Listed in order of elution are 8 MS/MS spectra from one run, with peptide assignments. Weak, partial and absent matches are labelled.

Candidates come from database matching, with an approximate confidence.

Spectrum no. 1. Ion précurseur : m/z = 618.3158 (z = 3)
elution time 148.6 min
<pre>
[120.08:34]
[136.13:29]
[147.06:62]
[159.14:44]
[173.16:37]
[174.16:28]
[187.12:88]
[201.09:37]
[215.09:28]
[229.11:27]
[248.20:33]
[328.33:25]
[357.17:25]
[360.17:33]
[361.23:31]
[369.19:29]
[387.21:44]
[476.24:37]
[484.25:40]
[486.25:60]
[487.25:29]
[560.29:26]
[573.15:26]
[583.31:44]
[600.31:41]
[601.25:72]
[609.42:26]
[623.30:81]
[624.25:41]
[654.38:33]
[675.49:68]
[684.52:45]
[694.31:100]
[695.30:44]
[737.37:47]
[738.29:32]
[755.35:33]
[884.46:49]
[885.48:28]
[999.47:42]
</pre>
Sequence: VSGLEPATVDW[+3.9949]AFDLTK (90%)
Fragment assignments:
<pre>
[120.08:34] "imm(F)"
[136.13:29] "unknown"
[147.06:62] "y1"
[159.14:44] "a2"
[173.16:37] "unknown"
[174.16:28] "unknown"
[187.12:88] "b2"
[201.09:37] "unknown"
[215.09:28] "unknown"
[229.11:27] "unknown"
[248.20:33] "y2"
[328.33:25] "unknown"
[357.17:25] "b4"
[360.17:33] "unknown"
[361.23:31] "y3"
[369.19:29] "b8-H2O^2+"
[387.21:44] "unknown"
[476.24:37] "y4"
[484.25:40] "unknown"
[486.25:60] "b5"
[487.25:29] "unknown"
[560.29:26] "unknown"
[573.15:26] "unknown"
[583.31:44] "b6"
[600.31:41] "y10^2+"
[601.25:72] "unknown"
[609.42:26] "unknown"
[623.30:81] "y5"
[624.25:41] "y5 isotope"
[654.38:33] "b7"
[675.49:68] "unknown"
[684.52:45] "y12^2+"
[694.31:100] "y6"
[695.30:44] "y6 isotope"
[737.37:47] "unknown"
[738.29:32] "unknown"
[755.35:33] "b8"
[884.46:49] "y7"
[885.48:28] "y7 isotope"
[999.47:42] "y8"
</pre>

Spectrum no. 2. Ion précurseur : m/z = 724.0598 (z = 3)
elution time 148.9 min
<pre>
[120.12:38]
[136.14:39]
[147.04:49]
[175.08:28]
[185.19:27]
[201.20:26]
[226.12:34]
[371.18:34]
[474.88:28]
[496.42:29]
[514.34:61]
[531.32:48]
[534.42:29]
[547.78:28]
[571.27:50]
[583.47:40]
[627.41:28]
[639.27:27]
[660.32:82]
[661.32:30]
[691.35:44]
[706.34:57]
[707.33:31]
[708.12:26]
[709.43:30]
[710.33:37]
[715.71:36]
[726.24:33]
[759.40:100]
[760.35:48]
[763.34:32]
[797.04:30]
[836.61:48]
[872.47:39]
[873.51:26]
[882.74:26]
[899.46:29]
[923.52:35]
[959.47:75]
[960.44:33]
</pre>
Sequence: ENIRPVW[+3.9949]QLASLVENIER (90%)
Fragment assignments:
<pre>
[120.12:38] "unknown"
[136.14:39] "unknown"
[147.04:49] "unknown"
[175.08:28] "y1"
[185.19:27] "unknown"
[201.20:26] "unknown"
[226.12:34] "b2-H2O"
[371.18:34] "unknown"
[474.88:28] "unknown"
[496.42:29] "unknown"
[514.34:61] "b8^2+"
[531.32:48] "y4"
[534.42:29] "unknown"
[547.78:28] "unknown"
[571.27:50] "b9^2+"
[583.47:40] "unknown"
[627.41:28] "y11-H2O^2+"
[639.27:27] "unknown"
[660.32:82] "y5"
[661.32:30] "y5 isotope"
[691.35:44] "b6-H2O"
[706.34:57] "b12^2+"
[707.33:31] "unknown"
[708.12:26] "unknown"
[709.43:30] "b6"
[710.33:37] "unknown"
[715.71:36] "unknown"
[726.24:33] "unknown"
[759.40:100] "y6"
[760.35:48] "y6 isotope"
[763.34:32] "unknown"
[797.04:30] "unknown"
[836.61:48] "unknown"
[872.47:39] "y7"
[873.51:26] "y7 isotope"
[882.74:26] "unknown"
[899.46:29] "b7"
[923.52:35] "unknown"
[959.47:75] "y8"
[960.44:33] "y8 isotope"
</pre>

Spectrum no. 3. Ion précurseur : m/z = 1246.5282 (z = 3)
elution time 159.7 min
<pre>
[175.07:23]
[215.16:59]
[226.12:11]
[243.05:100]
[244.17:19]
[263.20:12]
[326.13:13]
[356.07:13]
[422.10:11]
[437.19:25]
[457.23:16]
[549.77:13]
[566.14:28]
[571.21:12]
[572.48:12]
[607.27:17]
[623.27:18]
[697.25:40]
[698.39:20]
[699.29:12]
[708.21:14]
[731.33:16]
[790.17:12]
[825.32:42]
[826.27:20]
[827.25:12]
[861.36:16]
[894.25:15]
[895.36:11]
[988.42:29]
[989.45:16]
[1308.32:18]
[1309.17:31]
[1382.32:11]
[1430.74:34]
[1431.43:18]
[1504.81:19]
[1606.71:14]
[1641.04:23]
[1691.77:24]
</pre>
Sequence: LEITNC[+57.0215]FPFPQHTEDDADFDEVQYQMEMMR with an M+1 precursor (50%) / LEITNC[+57.0215]FPFPQ[+0.9840]HTEDDADFDEVQYQMEMMR (30%)
Fragment assignments (top candidate):
<pre>
[175.07:23] "y1"
[215.16:59] "a2"
[226.12:11] "b2-NH3"
[243.05:100] "b2"
[244.17:19] "unknown"
[263.20:12] "unknown"
[326.13:13] "unknown"
[356.07:13] "b3"
[422.10:11] "unknown"
[437.19:25] "y3"
[457.23:16] "b4"
[549.77:13] "unknown"
[566.14:28] "y4"
[571.21:12] "b5"
[572.48:12] "unknown"
[607.27:17] "unknown"
[623.27:18] "unknown"
[697.25:40] "y5"
[698.39:20] "y5 isotope"
[699.29:12] "unknown"
[708.21:14] "unknown"
[731.33:16] "b6"
[790.17:12] "unknown"
[825.32:42] "y6"
[826.27:20] "y6 isotope"
[827.25:12] "unknown"
[861.36:16] "b7-NH3 or y13^2+"
[894.25:15] "unknown"
[895.36:11] "unknown"
[988.42:29] "y7"
[989.45:16] "y7 isotope"
[1308.32:18] "y21^2+"
[1309.17:31] "unknown"
[1382.32:11] "unknown"
[1430.74:34] "unknown"
[1431.43:18] "unknown"
[1504.81:19] "unknown"
[1606.71:14] "y12"
[1641.04:23] "y26^2+"
[1691.77:24] "unknown"
</pre>

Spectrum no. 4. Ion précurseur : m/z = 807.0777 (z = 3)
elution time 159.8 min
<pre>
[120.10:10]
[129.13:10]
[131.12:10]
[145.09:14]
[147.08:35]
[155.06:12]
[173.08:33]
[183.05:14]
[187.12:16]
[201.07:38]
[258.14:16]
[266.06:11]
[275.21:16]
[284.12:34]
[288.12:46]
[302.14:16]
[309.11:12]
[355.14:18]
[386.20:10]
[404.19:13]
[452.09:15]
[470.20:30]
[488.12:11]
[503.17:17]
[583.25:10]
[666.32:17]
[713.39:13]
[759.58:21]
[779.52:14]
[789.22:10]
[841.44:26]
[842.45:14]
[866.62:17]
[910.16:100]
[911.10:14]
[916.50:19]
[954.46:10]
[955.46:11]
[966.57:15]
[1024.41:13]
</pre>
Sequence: EATADISDVW[+3.9949]LNLAHIYVEQK (80%)
Fragment assignments:
<pre>
[120.10:10] "unknown"
[129.13:10] "y1-H2O"
[131.12:10] "unknown"
[145.09:14] "unknown"
[147.08:35] "y1"
[155.06:12] "unknown"
[173.08:33] "a2"
[183.05:14] "b2-H2O"
[187.12:16] "b4^2+"
[201.07:38] "b2"
[258.14:16] "y2-NH3"
[266.06:11] "unknown"
[275.21:16] "y2"
[284.12:34] "b3-H2O"
[288.12:46] "unknown"
[302.14:16] "b3"
[309.11:12] "unknown"
[355.14:18] "b4-H2O"
[386.20:10] "y3-H2O"
[404.19:13] "y3"
[452.09:15] "unknown"
[470.20:30] "b5-H2O"
[488.12:11] "b5"
[503.17:17] "y4"
[583.25:10] "b6-H2O"
[666.32:17] "y5"
[713.39:13] "unknown"
[759.58:21] "y12^2+"
[779.52:14] "y6"
[789.22:10] "unknown"
[841.44:26] "unknown"
[842.45:14] "unknown"
[866.62:17] "y14^2+"
[910.16:100] "y15^2+"
[911.10:14] "unknown"
[916.50:19] "y7"
[954.46:10] "unknown"
[955.46:11] "unknown"
[966.57:15] "y16^2+"
[1024.41:13] "y17^2+"
</pre>

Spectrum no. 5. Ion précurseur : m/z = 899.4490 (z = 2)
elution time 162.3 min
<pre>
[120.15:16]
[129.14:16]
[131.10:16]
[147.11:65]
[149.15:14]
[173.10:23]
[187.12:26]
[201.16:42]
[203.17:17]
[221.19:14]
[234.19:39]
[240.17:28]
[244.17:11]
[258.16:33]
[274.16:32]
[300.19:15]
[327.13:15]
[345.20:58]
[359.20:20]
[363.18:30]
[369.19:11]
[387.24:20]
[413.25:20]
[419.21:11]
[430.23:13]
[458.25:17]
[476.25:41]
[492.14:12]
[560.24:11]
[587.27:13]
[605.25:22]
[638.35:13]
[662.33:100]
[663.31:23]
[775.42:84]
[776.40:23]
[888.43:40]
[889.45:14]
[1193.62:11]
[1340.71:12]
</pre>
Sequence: LSGEAFDW[+3.9949]LLGEIESK (85%)
Fragment assignments:
<pre>
[120.15:16] "imm(F)"
[129.14:16] "y1-H2O"
[131.10:16] "unknown"
[147.11:65] "y1"
[149.15:14] "unknown"
[173.10:23] "a2"
[187.12:26] "unknown"
[201.16:42] "b2"
[203.17:17] "unknown"
[221.19:14] "unknown"
[234.19:39] "y2"
[240.17:28] "b3-H2O"
[244.17:11] "unknown"
[258.16:33] "b3"
[274.16:32] "unknown"
[300.19:15] "unknown"
[327.13:15] "unknown"
[345.20:58] "y3-H2O"
[359.20:20] "a4"
[363.18:30] "y3"
[369.19:11] "b4-H2O"
[387.24:20] "b4"
[413.25:20] "unknown"
[419.21:11] "unknown"
[430.23:13] "a5"
[458.25:17] "b5"
[476.25:41] "y4"
[492.14:12] "unknown"
[560.24:11] "unknown"
[587.27:13] "b6-H2O or y5-H2O"
[605.25:22] "b6 or y5"
[638.35:13] "unknown"
[662.33:100] "y6"
[663.31:23] "y6 isotope"
[775.42:84] "y7"
[776.40:23] "y7 isotope"
[888.43:40] "y8"
[889.45:14] "y8 isotope"
[1193.62:11] "y10 or b11"
[1340.71:12] "y11"
</pre>

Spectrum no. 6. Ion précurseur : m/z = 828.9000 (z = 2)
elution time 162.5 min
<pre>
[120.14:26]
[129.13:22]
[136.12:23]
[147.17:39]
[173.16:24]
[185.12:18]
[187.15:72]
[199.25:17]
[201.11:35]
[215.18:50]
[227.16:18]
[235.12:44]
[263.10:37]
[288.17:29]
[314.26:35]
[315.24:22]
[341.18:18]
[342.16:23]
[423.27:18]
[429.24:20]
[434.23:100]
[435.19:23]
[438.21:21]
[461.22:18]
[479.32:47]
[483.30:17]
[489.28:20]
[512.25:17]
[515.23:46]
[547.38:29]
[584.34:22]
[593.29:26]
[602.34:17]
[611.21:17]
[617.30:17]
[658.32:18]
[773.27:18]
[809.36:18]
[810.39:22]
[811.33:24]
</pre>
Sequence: DFTDIQQDFLPW[+3.9949]K (85%)
Fragment assignments:
<pre>
[120.14:26] "imm(F)"
[129.13:22] "y1-H2O"
[136.12:23] "unknown"
[147.17:39] "y1"
[173.16:24] "unknown"
[185.12:18] "unknown"
[187.15:72] "unknown"
[199.25:17] "unknown"
[201.11:35] "unknown"
[215.18:50] "unknown"
[227.16:18] "unknown"
[235.12:44] "a2"
[263.10:37] "b2"
[288.17:29] "unknown"
[314.26:35] "unknown"
[315.24:22] "unknown"
[341.18:18] "unknown"
[342.16:23] "unknown"
[423.27:18] "unknown"
[429.24:20] "unknown"
[434.23:100] "y3"
[435.19:23] "y3 isotope"
[438.21:21] "unknown"
[461.22:18] "b4-H2O"
[479.32:47] "b4"
[483.30:17] "unknown"
[489.28:20] "unknown"
[512.25:17] "unknown"
[515.23:46] "unknown"
[547.38:29] "y4"
[584.34:22] "unknown"
[593.29:26] "unknown"
[602.34:17] "unknown"
[611.21:17] "unknown"
[617.30:17] "unknown"
[658.32:18] "unknown"
[773.27:18] "unknown"
[809.36:18] "y6"
[810.39:22] "unknown"
[811.33:24] "unknown"
</pre>

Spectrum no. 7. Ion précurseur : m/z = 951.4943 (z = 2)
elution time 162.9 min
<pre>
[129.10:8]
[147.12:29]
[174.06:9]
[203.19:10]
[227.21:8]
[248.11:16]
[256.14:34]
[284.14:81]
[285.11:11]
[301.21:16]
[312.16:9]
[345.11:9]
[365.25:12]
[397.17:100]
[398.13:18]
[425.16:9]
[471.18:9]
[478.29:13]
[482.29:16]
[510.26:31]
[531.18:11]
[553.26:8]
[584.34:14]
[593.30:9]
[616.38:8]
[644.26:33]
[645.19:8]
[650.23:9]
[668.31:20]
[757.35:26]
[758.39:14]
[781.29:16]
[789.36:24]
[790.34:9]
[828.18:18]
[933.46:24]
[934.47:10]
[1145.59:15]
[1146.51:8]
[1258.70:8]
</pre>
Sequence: GW[+3.9949]PWLLPDGSPVDIFAK (85%)
Fragment assignments:
<pre>
[129.10:8] "y1-H2O"
[147.12:29] "y1"
[174.06:9] "unknown"
[203.19:10] "unknown"
[227.21:8] "unknown"
[248.11:16] "b2"
[256.14:34] "unknown"
[284.14:81] "unknown"
[285.11:11] "unknown"
[301.21:16] "unknown"
[312.16:9] "unknown"
[345.11:9] "b3"
[365.25:12] "y3"
[397.17:100] "unknown"
[398.13:18] "unknown"
[425.16:9] "unknown"
[471.18:9] "unknown"
[478.29:13] "y4"
[482.29:16] "unknown"
[510.26:31] "unknown"
[531.18:11] "b4"
[553.26:8] "unknown"
[584.34:14] "unknown"
[593.30:9] "y5"
[616.38:8] "a5"
[644.26:33] "b5"
[645.19:8] "b5 isotope"
[650.23:9] "unknown"
[668.31:20] "unknown"
[757.35:26] "b6"
[758.39:14] "b6 isotope"
[781.29:16] "unknown"
[789.36:24] "y7"
[790.34:9] "y7 isotope"
[828.18:18] "y15^2+"
[933.46:24] "y9"
[934.47:10] "y9 isotope"
[1145.59:15] "y11"
[1146.51:8] "y11 isotope"
[1258.70:8] "y12"
</pre>

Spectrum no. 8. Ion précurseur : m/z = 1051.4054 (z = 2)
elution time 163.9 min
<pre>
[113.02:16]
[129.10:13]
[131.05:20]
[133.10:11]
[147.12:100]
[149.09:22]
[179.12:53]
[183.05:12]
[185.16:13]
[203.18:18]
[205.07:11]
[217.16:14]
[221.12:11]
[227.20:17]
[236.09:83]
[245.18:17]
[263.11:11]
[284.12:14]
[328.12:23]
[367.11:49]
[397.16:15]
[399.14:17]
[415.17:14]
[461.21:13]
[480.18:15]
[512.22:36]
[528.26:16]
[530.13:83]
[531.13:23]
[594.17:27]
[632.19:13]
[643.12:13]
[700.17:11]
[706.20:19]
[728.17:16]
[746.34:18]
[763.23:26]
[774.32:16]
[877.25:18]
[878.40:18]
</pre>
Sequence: SEPDDSDPFSFDGPEIMGC[+57.0215] (99%)
Fragment assignments:
<pre>
[113.02:16] "unknown"
[129.10:13] "unknown"
[131.05:20] "unknown"
[133.10:11] "unknown"
[147.12:100] "unknown"
[149.09:22] "unknown"
[179.12:53] "y1"
[183.05:12] "unknown"
[185.16:13] "unknown"
[203.18:18] "unknown"
[205.07:11] "unknown"
[217.16:14] "b2"
[221.12:11] "unknown"
[227.20:17] "unknown"
[236.09:83] "y2"
[245.18:17] "unknown"
[263.11:11] "unknown"
[284.12:14] "unknown"
[328.12:23] "unknown"
[367.11:49] "y3"
[397.16:15] "unknown"
[399.14:17] "unknown"
[415.17:14] "unknown"
[461.21:13] "unknown"
[480.18:15] "y4"
[512.22:36] "unknown"
[528.26:16] "unknown"
[530.13:83] "unknown"
[531.13:23] "unknown"
[594.17:27] "unknown"
[632.19:13] "unknown"
[643.12:13] "unknown"
[700.17:11] "unknown"
[706.20:19] "y6"
[728.17:16] "b7-H2O"
[746.34:18] "b7"
[763.23:26] "y7"
[774.32:16] "unknown"
[877.25:18] "unknown"
[878.40:18] "y8"
</pre>

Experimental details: The sample under study is from Mus musculus. The protease used was trypsin. The fragments were produced by HCD. Fragment masses are of low resolution, good to about 0.5 m/z.